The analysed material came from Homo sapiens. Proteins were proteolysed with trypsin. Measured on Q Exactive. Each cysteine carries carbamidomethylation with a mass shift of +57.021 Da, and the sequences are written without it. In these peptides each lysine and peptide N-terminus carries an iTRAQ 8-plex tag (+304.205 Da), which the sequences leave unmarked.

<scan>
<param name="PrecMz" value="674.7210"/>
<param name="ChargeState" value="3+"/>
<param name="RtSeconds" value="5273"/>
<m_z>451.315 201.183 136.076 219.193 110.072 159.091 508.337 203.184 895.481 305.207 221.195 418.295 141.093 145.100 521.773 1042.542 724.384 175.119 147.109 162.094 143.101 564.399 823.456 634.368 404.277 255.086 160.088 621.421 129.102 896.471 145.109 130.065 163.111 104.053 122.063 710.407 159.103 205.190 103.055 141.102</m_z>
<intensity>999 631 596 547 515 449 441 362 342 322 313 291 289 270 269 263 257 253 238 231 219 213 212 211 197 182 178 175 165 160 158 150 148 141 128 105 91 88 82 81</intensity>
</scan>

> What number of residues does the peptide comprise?
12 amino acid residues.

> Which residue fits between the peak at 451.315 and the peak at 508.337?
Difference 57.022, in line with glycine (G) (residue mass 57.021).

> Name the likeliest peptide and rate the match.
LTDFNFLM[Oxidation]VLGK - 99%

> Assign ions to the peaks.
451.315 = y1 +K, 508.337 = y2 +G, 621.421 = y3 +L, 418.295 = b1 +L, 634.368 = b3 +TD, 895.481 = b5 +FN, 1042.542 = b6 +F, 104.053 = imm. M